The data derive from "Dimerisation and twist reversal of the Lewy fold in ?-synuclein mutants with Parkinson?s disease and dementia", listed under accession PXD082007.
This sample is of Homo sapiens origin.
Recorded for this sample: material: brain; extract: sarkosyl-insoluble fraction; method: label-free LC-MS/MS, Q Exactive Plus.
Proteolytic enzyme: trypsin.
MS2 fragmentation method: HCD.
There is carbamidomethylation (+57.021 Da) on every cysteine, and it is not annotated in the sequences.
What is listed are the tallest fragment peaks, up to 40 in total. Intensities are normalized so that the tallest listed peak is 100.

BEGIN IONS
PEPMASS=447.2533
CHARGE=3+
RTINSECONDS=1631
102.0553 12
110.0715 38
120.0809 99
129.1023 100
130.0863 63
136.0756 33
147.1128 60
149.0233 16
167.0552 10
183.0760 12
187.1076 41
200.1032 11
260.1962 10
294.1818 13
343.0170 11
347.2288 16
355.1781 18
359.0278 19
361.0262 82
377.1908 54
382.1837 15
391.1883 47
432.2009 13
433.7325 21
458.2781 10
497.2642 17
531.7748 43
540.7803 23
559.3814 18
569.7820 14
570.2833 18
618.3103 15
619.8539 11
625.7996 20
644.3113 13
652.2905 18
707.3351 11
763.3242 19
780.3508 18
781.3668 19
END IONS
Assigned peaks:
| m/z | ion |
|---|---|
| 110.0715 | immonium H |
| 129.1023 | y1-H2O |
| 130.0863 | y1-NH3 |
| 147.1128 | y1 |
| 260.1962 | y2 |
| 347.2288 | y3 |
| 382.1837 | b7-H2O++ |
| 391.1883 | b7++ |
| 497.2642 | b9++ |
| 531.7748 | b10-H2O++ |
| 540.7803 | b10++ |
| 559.3814 | y5 |
| 619.8539 | y11++ |
| 644.3113 | b6 |
| 781.3668 | b7 |
Top candidate: TGNRNTHLVSLK
Conf.: secure, 99%
Other candidates: nothing close
Molecular formula: C56H98N20O18; Error: +0.9 ppm; Measured neutral mass: 1338.738 Da; Residues whose order the peaks leave open: G2-T6, L8-V9